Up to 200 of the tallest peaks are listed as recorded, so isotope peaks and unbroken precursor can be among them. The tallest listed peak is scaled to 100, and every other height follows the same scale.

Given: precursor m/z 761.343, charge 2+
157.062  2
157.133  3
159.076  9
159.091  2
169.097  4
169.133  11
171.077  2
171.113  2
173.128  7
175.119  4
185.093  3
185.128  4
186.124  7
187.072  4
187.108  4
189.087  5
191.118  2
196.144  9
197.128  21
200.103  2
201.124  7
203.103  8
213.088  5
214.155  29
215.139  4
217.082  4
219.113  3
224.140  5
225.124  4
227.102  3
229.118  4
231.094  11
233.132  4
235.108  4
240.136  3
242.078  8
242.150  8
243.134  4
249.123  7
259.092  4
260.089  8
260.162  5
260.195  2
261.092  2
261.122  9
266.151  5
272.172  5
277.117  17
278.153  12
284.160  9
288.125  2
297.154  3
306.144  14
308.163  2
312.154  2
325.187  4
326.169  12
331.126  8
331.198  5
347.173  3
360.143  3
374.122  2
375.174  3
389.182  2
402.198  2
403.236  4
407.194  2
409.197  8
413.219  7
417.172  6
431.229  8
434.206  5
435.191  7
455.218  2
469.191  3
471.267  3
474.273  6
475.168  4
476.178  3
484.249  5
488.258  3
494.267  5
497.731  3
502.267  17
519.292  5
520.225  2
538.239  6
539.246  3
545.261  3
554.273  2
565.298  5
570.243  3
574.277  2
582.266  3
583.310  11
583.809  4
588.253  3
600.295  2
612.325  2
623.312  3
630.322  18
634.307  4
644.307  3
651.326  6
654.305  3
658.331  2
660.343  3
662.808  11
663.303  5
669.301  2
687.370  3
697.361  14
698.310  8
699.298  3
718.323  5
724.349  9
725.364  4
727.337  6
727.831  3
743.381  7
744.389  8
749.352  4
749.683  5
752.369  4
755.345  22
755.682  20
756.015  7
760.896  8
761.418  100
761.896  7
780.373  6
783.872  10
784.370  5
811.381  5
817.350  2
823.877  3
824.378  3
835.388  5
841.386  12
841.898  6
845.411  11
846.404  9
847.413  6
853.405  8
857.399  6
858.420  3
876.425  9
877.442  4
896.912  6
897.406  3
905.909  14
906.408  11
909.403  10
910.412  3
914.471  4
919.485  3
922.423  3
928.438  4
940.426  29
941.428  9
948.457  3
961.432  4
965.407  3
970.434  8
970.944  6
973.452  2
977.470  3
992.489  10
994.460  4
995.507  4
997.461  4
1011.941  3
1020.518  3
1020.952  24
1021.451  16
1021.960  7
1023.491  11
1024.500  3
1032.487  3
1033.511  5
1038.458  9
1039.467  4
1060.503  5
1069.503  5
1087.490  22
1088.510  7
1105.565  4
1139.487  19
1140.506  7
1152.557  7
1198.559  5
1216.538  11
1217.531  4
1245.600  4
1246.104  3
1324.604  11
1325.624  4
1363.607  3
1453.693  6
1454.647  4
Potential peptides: {"SAFEFSETESM(+15.99)LK": "99%"}
Elemental formula: C66H100N14O25S; Monoisotopic mass: 1520.6705 Da; Explained intensity: 14%; Backbone bonds with an ion: 9 of 12; Organism: Cricetulus griseus; Residues the ladder does not order: S1-A2, S10-M11, L12-K13
Marked peaks: b2 159.076 | y2 260.195 | a3 278.153 | b3 306.144 | a4 407.194 | b4-H2O 417.172 | b4 435.191 | y4 494.267 | b5 582.266 | y5 623.312 | y6 724.349 | y7-H2O 835.388 | y7 853.405 | y8-CH4SO 876.425 | y8-H2O 922.423 | y8 940.426 | y8 13C 941.428 | y9-CH4SO 1023.491 | y9-CH4SO 13C 1024.500 | y9-H2O 1069.503 | y9 1087.490 | y10 1216.538 | y11 1363.607
Probable co-eluting peptide: QITEEDLEGKTEEEIEMMK/3 at m/z 761.35, with b2 242.150 | y4 538.239 | y7 909.403 | y9 1139.487 | y11 1324.604

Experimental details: Derived from Cricetulus griseus. Proteins were proteolysed with trypsin. Measured on Orbitrap Eclipse (HCD).